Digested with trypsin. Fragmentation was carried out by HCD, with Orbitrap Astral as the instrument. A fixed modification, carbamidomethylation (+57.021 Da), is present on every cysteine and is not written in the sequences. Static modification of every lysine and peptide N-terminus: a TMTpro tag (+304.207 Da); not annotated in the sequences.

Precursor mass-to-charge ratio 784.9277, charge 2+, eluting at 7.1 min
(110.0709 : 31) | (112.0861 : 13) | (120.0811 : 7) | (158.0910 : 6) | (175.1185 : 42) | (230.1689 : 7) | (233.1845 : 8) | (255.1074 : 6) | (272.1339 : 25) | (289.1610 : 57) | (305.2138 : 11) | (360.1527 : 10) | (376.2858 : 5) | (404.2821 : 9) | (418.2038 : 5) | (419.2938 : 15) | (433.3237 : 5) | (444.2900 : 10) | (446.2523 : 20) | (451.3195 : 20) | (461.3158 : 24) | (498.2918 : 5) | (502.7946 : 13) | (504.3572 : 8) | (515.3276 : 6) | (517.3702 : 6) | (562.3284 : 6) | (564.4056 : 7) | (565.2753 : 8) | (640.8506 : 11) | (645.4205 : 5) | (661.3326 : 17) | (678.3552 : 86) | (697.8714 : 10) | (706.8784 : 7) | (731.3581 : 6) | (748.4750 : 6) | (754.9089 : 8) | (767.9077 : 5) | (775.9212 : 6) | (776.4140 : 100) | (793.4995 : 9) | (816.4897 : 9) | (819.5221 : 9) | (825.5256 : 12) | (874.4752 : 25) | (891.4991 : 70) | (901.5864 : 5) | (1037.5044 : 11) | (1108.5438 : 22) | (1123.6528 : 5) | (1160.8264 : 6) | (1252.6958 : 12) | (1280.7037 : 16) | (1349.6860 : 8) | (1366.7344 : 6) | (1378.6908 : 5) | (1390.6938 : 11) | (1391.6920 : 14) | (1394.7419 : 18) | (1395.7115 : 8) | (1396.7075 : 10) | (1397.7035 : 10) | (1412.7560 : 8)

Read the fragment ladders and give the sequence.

A precursor at m/z 784.9277 with charge 2+ means a neutral mass of 1567.841 Da.

Beginning at water plus a proton (19.018), read the y ions from the C-terminus:
y1 175.1185: +156.1007 = R
y2 289.1610: +114.0425 = N
y3 418.2038: +129.0428 = E
y4 565.2753: +147.0715 = F
y5 678.3552: +113.0799 = L/I
y(n) 1037.5044: +359.1492 = an unread stretch
y(n) 1108.5438: +71.0394 = A
The whole peptide (MH+) lies 460.30 above the last y ion, matching R with the terminal +304.21

From a start of one proton (1.007), the b ions read from the N-terminal end:
b1 461.3158: +460.3085 = R with the terminal +304.21
b(n) 891.4991: +430.1833 = an unread stretch
b(n) 1280.7037: +389.2046 = an unread stretch
b(n) 1394.7419: +114.0382 = N
Step from the final b ion to the whole peptide (MH+ - H2O): 156.10 = R

From these steps alone: RA[359.1492 Da]LFENR. Read L as L or I.

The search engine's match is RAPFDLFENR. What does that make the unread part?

PFD accounts for the 359.1492 gap (calc. 359.148).
The peptide's calculated mass is 1567.843 Da.

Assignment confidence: 99%
Assignments:
175.1185  y(1) +R
289.1610  y(2) +N
418.2038  y(3) +E
565.2753  y(4) +F
678.3552  y(5) +L
1037.5044  y(8) +PFD
1108.5438  y(9) +A
461.3158  b(1) +R
891.4991  b(5)
446.2523  b(5) 2+
502.7946  b(6) 2+ +L
1280.7037  b(8) +FE
640.8506  b(8) 2+
1394.7419  b(9) +N
697.8714  b(9) 2+
158.0910  y(1)-NH3
272.1339  y(2)-NH3
661.3326  y(5)-NH3
515.3276  b(2)-NH3
874.4752  b(5)-NH3
433.3237  a(1)
504.3572  a(2)
1252.6958  a(8)
1366.7344  a(9)
775.9212  parent-H2O 2+
776.4140  parent-NH3 2+
360.1527  int PFD
112.0861  R-NH3 immonium
120.0811  F immonium
305.2138  intact tag